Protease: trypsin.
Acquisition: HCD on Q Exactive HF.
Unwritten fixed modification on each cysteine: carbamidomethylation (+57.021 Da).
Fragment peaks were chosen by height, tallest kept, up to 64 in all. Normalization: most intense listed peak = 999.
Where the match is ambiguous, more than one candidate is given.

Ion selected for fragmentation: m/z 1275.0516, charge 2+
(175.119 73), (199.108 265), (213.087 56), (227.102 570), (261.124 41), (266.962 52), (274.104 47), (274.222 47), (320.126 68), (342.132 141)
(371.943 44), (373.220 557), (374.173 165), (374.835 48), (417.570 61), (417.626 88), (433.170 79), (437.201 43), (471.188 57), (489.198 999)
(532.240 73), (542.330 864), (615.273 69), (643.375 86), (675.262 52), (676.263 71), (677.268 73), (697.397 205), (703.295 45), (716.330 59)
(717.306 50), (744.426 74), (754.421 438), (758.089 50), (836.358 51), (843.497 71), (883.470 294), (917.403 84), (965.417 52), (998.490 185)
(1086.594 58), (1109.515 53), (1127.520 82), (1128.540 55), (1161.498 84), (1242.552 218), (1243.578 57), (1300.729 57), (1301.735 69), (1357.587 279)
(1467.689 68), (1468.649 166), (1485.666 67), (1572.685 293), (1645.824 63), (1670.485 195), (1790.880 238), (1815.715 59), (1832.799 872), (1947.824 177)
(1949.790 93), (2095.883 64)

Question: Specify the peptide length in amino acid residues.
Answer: The peptide is 22 residues long.

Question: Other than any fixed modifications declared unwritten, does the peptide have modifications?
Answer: Modifications to report: none.

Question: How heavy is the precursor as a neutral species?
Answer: 2548.089 Da, obtained as 2 × (m/z − 1.00728).

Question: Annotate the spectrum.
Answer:
m/z 175.119: y1
m/z 199.108: internal PT
m/z 213.087: internal DP
m/z 227.102: internal PE
m/z 261.124: internal PY
m/z 342.132: internal DPE
m/z 373.220: y3
m/z 374.173: internal PEF
m/z 437.201: b4-H2O
m/z 489.198: internal DPEF
m/z 697.397: y6
m/z 717.306: b6
m/z 754.421: y7
m/z 883.470: y8
m/z 965.417: y17-H2O(2+)
m/z 998.490: y9
m/z 1109.515: y10-H2O
m/z 1127.520: y10
m/z 1242.552: y11
m/z 1357.587: y12
m/z 1485.666: y13
m/z 1572.685: y14
m/z 1832.799: y16
m/z 1947.824: y17
m/z 1949.790: b17

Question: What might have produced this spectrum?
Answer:
* IDPEFDPYSQDDEDEGPNLPTR, 99%

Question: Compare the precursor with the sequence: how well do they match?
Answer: Expected m/z 1275.0512; deviation +0.3 ppm.

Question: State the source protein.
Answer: Uncharacterized protein, isoform C (Rer1, A0A140SRF8), residues 83 to 104.